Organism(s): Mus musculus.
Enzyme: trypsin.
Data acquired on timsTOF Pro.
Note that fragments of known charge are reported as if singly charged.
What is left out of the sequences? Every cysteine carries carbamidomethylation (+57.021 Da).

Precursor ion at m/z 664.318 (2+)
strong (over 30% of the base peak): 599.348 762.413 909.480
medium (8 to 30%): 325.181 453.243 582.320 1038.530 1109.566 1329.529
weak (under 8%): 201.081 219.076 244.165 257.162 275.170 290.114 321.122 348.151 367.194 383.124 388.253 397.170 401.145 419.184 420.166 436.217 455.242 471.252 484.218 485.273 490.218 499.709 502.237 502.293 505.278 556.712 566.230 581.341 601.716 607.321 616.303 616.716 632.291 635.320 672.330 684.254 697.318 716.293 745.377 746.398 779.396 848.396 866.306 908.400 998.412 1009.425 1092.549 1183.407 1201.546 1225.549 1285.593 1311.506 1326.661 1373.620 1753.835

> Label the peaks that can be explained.
* 599.348 = y5
* 762.413 = y6
* 909.480 = y7
* 1109.566 = y9
* 582.320 = y5-NH3
* 453.243 = int PNLQ
* 1038.530 = y8
* 290.114 = b3
* 348.151 = int AEF
* 219.076 = b2
* 388.253 = y3
* 566.230 = b5
* 275.170 = y2
* 745.377 = y6-NH3
* 502.293 = y4
* 455.242 = y7 2+
* 257.162 = y2-H2O
* 485.273 = y4-NH3
* 401.145 = b4-H2O
* 1092.549 = y9-NH3

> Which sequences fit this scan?
1. SMAEFYPNLQK, 0.99